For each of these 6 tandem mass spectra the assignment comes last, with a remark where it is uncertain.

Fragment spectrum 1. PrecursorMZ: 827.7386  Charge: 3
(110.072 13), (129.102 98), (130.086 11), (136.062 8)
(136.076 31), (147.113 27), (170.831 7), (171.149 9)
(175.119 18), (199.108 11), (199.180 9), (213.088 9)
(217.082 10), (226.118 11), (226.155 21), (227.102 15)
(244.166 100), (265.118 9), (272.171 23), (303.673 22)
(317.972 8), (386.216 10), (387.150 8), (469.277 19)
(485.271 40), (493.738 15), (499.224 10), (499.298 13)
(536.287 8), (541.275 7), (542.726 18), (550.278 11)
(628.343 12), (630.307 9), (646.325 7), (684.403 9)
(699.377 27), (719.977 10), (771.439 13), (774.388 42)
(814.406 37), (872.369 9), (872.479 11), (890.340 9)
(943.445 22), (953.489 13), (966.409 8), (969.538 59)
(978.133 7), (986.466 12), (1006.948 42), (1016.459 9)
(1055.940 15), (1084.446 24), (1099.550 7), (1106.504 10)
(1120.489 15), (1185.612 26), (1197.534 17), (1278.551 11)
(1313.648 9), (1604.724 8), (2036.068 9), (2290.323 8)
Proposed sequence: VSYRAS(ph)QPDLVDTPTSSKPQPK (weak) or VS(ph)YRASQPDLVDTPTSSKPQPK (weak)
Same sequence; the site is what is uncertain.
From protein: Proliferation marker protein Ki-67 (MKI67, P46013)
Ion assignments, assuming the first: 147.11 y1 | 244.17 y2 | 469.28 y4 | 684.40 y6 | 771.44 y7 | 386.22 y7^2+ | 872.48 y8 | 969.54 y9 | 485.27 y9^2+ | 1185.61 y11 | 699.38 y13^2+ | 872.37 b7 | 1084.45 b9 | 542.73 b9^2+ | 1197.53 b10 | 129.10 y1-H2O | 130.09 y1-NH3 | 226.16 y2-H2O | 646.33 b6-H3PO4 | 774.39 b7-H3PO4 | 986.47 b9-H3PO4 | 493.74 b9-H3PO4^2+ | 1099.55 b10-H3PO4 | 550.28 b10-H3PO4^2+ | 1313.65 b12-H3PO4 | 199.11 internal TP | 213.09 internal PD | 217.08 internal DT | 226.12 internal QP | 136.08 Y immonium

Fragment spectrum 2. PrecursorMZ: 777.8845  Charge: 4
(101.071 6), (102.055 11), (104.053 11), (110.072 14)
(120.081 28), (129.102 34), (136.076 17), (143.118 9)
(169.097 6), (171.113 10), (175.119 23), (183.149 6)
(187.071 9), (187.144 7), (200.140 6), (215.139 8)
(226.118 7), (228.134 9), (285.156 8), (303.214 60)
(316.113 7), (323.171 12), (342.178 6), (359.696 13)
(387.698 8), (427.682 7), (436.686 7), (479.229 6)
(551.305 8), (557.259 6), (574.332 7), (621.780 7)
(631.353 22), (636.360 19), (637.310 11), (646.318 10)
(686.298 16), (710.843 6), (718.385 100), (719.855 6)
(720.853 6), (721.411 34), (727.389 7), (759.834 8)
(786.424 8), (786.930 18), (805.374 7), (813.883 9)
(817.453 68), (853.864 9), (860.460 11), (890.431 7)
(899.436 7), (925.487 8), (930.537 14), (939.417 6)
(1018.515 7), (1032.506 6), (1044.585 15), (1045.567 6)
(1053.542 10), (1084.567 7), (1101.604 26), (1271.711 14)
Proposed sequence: EGS(ph)LKGHTLAGEEFMGLGLGNLVSGGVDKR (moderate) or EGSLKGHT(ph)LAGEEFMGLGLGNLVSGGVDKR (very weak)
Same sequence; the site is what is uncertain.
From protein: Brefeldin A-inhibited guanine nucleotide-exchange protein 2 (ARFGEF2, Q9Y6D5)
Ion assignments, assuming the first: 175.12 y1 | 303.21 y2 | 574.33 y5 | 631.35 y6 | 718.39 y7 | 359.70 y7^2+ | 817.45 y8 | 930.54 y9 | 1044.59 y10 | 1101.60 y11 | 551.31 y11^2+ | 1271.71 y13 | 636.36 y13^2+ | 721.41 y15^2+ | 786.93 y16^2+ | 860.46 y17^2+ | 1053.54 y21^2+ | 187.07 b2 | 1084.57 y11-NH3 | 436.69 b8-H2O^2+ | 557.26 b11-H2O^2+ | 621.78 b12-H2O^2+ | 646.32 b13-H3PO4^2+ | 686.30 b13-H2O^2+ | 719.86 b14-H3PO4^2+ | 759.83 b14-H2O^2+ | 813.88 b16-H3PO4^2+ | 853.86 b16-H2O^2+ | 939.42 b18-NH3^2+ | 102.06 a1 | 143.12 internal GL-CO | 171.11 internal GL | 187.14 internal TL-CO | 200.14 internal NL-CO | 215.14 internal TL | 228.13 internal NL | 285.16 internal LGN | 316.11 internal GEE | 342.18 internal GLGN | 104.05 M immonium | 110.07 H immonium | 120.08 F immonium

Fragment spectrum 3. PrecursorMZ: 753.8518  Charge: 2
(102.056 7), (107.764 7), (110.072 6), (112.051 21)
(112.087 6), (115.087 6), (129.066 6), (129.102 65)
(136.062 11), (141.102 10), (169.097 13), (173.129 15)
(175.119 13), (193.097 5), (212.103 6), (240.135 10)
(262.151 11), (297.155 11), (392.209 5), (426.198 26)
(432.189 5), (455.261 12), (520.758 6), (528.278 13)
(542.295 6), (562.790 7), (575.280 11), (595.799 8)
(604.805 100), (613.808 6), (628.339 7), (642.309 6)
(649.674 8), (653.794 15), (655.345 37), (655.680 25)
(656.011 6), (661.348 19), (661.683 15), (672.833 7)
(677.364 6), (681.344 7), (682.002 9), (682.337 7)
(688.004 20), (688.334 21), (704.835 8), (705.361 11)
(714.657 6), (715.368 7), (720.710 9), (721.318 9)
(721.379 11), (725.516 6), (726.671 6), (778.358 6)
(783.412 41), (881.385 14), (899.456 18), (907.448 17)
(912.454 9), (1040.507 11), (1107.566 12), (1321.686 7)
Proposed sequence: unassigned

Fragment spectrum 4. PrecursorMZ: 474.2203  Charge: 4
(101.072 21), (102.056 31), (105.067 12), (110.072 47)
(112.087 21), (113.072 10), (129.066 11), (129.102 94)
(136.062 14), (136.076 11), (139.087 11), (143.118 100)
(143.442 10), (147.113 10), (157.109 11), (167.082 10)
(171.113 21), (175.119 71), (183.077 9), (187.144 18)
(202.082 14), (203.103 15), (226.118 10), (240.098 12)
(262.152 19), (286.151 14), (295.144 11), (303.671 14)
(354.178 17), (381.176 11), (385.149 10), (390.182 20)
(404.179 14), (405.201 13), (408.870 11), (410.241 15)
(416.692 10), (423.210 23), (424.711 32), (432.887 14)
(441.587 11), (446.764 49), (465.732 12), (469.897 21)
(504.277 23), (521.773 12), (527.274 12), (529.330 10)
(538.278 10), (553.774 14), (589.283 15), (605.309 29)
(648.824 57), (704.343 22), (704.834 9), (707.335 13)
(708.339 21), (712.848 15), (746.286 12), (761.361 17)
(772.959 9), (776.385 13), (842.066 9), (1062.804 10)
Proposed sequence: no confident match

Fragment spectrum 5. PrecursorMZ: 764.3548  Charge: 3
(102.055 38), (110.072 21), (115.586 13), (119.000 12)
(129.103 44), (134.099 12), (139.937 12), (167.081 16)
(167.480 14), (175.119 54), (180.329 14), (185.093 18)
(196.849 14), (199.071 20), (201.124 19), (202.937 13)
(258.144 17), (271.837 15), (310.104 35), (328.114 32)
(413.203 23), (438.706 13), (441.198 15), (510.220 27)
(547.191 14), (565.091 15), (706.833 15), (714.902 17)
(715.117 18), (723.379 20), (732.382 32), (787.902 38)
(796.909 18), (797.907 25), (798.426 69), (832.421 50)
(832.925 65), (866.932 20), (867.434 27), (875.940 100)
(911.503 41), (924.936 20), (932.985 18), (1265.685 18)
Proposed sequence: unknown

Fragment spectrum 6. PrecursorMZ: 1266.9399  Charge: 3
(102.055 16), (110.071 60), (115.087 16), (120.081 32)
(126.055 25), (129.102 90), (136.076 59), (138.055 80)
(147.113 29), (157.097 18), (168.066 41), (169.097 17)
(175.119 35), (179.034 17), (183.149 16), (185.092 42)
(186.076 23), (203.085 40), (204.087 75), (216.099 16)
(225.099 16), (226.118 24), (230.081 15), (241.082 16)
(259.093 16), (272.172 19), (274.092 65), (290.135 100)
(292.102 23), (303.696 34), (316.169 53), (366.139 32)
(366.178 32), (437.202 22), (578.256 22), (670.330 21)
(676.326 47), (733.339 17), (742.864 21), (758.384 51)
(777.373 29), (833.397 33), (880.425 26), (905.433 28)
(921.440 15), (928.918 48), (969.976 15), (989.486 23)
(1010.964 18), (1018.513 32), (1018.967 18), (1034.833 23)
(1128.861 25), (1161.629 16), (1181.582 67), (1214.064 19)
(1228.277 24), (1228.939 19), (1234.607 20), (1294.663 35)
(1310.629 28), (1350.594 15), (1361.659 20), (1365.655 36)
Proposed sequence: unknown

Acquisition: Sample organism: Homo sapiens. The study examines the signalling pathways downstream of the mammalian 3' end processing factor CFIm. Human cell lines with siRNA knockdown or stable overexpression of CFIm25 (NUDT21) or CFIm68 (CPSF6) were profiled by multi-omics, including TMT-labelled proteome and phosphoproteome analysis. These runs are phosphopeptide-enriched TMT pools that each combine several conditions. Instrument used: Q Exactive HF.